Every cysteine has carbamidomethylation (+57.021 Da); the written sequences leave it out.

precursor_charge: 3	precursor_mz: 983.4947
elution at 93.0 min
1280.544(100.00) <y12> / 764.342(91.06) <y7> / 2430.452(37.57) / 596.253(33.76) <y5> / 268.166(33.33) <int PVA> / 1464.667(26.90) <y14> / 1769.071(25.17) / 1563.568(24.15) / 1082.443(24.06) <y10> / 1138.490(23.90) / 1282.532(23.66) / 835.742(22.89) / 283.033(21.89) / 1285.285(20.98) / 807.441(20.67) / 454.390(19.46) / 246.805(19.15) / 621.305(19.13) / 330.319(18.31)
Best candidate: LSKPASLNSYVQPVALPTSCAPAGTMCK
Posterior probability: 60%
Alternatives: -
Observed mass: 2947.462 Da

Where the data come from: The sample originates from Sparus aurata. The sample: material: liver; trial: net handling; time: 45 days. Peptides were produced with trypsin as the protease. Instrument for these spectra: Q Exactive.